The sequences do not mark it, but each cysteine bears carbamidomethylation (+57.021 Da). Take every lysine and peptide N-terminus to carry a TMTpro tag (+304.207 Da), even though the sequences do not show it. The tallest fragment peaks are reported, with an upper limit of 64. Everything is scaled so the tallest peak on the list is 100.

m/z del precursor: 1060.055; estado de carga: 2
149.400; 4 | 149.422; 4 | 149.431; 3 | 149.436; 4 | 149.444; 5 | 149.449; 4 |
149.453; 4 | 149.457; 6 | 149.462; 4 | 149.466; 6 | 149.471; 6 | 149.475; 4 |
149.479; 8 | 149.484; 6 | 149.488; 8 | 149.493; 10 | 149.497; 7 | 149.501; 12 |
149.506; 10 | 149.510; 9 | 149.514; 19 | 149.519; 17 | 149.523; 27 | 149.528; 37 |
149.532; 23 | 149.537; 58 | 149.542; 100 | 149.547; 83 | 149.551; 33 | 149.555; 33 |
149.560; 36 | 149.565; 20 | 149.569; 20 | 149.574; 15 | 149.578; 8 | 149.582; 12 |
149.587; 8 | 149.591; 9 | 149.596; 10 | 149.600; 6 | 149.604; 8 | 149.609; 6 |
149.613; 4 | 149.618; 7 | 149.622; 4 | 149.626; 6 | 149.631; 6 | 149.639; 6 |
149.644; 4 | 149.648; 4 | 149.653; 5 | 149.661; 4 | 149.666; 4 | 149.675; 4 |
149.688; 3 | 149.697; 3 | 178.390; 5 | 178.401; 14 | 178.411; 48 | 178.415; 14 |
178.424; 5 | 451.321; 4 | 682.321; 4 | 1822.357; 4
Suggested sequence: no peptide assigned
Neutral mass: 2118.095 Da

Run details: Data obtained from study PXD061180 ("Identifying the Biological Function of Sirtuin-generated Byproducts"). The origin of the sample is Homo sapiens. Recorded for this sample: strain: HCT116; material: cell lysate; extract: soluble fraction after 48-58 °C heat gradient; multiplexed treatments: water control, O-acetyl-ADP-ribose, ADP-ribose, nicotinamide, NAD, AMP (1 mM each). Proteins were cut into peptides with trypsin. Fragment spectra were generated by HCD and measured on Orbitrap Fusion Lumos.